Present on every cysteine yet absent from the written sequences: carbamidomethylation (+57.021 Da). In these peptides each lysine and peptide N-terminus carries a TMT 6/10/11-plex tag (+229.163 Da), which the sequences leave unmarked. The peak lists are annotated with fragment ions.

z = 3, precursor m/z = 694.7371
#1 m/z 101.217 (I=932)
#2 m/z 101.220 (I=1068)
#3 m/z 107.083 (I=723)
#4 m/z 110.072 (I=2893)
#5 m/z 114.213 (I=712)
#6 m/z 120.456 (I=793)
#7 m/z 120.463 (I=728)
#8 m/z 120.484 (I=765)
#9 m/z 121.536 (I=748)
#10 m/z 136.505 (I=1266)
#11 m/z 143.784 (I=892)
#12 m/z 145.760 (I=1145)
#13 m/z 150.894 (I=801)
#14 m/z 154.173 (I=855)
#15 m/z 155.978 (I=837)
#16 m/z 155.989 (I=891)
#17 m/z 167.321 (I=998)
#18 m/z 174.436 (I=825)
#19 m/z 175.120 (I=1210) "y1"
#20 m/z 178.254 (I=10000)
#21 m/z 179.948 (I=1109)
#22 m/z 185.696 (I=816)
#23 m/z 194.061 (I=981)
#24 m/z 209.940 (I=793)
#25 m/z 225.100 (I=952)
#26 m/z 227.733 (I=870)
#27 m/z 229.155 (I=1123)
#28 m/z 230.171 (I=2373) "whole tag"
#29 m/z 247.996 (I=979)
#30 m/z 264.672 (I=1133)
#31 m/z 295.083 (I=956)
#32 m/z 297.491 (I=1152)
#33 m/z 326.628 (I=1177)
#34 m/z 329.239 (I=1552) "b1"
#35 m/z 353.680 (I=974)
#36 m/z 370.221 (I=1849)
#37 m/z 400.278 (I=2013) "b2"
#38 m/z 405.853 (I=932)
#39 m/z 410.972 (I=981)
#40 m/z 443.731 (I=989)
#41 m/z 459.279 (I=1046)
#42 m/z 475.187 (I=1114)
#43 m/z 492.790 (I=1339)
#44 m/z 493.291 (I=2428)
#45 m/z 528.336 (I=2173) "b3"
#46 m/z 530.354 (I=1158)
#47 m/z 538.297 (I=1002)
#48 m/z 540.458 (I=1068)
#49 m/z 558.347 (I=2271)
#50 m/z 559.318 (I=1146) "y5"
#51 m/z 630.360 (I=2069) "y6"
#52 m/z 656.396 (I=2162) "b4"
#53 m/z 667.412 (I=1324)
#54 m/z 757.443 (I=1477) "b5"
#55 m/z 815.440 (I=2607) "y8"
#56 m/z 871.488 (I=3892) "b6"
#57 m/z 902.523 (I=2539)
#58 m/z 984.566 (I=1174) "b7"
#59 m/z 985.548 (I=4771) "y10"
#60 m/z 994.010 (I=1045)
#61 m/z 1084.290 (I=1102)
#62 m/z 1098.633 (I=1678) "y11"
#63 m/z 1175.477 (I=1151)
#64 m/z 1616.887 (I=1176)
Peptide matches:
* VAQQTNLLGLNAAIEAAR: firm, 99%
PTMs: only the fixed ones
Elemental formula: C87[13C]4H157N26[15N]O28
Monoisotopic mass: 2081.1796 Da
Precursor error: +4.7 ppm
Explained intensity: 32%
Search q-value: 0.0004
Protein match: Methyl-accepting chemotaxis sensory transducer (Dhaf_4636, B8FXN6)
Organism: Desulfitobacterium hafniense
Precursor neutral mass: 2081.189 Da

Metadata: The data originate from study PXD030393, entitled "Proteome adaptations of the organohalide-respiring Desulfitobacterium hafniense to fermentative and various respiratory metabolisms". Source species: Desulfitobacterium hafniense DCB-2. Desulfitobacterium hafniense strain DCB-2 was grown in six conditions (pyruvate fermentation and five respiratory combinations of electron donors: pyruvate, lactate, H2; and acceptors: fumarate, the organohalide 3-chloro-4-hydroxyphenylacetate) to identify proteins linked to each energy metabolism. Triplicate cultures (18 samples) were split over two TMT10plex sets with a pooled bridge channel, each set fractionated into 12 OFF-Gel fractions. Conditions of this sample: strain: DCB-2; material: cells; extract: OFF-Gel peptide fraction; fraction: 04. The proteins underwent trypsin digestion. Recorded with HCD fragmentation (instrument: Orbitrap Fusion Lumos).